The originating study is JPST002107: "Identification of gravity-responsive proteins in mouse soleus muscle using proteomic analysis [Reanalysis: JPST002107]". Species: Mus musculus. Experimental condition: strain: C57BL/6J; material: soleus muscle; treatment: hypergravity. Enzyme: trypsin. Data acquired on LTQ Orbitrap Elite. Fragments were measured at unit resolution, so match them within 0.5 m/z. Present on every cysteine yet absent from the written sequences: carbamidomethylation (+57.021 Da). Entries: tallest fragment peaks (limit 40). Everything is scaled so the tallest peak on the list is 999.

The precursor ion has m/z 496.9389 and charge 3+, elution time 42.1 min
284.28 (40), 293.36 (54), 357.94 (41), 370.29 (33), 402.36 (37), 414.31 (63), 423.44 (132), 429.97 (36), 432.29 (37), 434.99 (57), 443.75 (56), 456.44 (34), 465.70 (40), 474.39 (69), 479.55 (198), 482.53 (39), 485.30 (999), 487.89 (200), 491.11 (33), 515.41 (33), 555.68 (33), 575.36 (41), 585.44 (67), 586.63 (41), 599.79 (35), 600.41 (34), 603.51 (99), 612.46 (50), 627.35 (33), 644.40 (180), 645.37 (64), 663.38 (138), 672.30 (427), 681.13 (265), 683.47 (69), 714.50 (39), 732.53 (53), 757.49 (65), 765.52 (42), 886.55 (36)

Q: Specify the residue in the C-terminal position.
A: K = lysine.

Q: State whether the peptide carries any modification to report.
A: No, nothing to report.

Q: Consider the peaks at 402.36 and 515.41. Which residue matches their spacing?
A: gap=113.05; residue=leucine or isoleucine (L/I); residue mass=113.08

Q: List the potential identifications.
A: QSEEEVKGSLRVK (confident, 98%)

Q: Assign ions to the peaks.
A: {"y3 +RVK": 402.36, "y4 +L": 515.41, "y8": 886.55, "y8++": 443.75, "y12++": 681.13, "b5": 603.51, "b9++": 487.89, "b12++ +LRV": 672.30, "b9-NH3++": 479.55}

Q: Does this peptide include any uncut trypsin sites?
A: No cut occurred after K7 and R11, so the count is 2.